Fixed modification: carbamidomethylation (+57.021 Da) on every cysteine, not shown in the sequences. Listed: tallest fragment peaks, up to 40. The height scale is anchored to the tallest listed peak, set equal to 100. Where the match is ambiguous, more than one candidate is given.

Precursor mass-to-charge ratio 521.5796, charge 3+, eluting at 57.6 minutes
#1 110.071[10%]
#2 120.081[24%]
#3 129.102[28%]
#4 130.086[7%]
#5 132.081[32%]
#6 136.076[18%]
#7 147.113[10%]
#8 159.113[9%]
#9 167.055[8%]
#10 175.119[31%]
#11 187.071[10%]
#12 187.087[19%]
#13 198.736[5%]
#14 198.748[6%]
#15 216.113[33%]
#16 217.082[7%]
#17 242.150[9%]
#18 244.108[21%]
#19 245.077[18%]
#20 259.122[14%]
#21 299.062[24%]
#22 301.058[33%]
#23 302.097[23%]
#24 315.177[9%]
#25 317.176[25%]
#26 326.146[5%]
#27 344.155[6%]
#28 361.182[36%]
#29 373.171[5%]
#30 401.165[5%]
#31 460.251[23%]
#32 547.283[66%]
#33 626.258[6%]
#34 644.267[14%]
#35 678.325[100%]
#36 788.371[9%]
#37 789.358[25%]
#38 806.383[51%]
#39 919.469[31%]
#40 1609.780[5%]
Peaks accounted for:
| m/z | ion |
|---|---|
| 175.119 | y1+ |
| 361.182 | y3+ |
| 460.251 | y4+ |
| 547.283 | y5+ |
| 678.325 | y6+ |
| 806.383 | y7+ |
| 919.469 | y8+ |
| 244.108 | b2+ |
| 644.267 | b6+ |
| 344.155 | y3-NH3+ |
| 788.371 | y7-H2O+ |
| 789.358 | y7-NH3+ |
| 626.258 | b6-H2O+ |
| 216.113 | a2+ |
| 187.071 | int(EG) |
| 217.082 | int(DE-CO) |
| 242.150 | int(IQ) |
| 245.077 | int(DE) |
| 302.097 | int(DEG) |
| 373.171 | int(SVGE) |
| 401.165 | int(DEGV) |
Peptide: GWDEGVIQMSVGER (99%)
PTMs: none | Formula: C66H103N19O23S | Monoisotopic mass: 1561.7195 Da | Source protein: peptidylprolyl isomerase (Q8MTB4) | Location: 59-72 | Species: Schistosoma mansoni | Observed mass: 1561.717 Da

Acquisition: The sample comes from Schistosoma mansoni. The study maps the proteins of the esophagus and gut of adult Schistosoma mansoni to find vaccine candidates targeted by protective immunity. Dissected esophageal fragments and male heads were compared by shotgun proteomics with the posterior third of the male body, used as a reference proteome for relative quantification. For digestion, trypsin was used.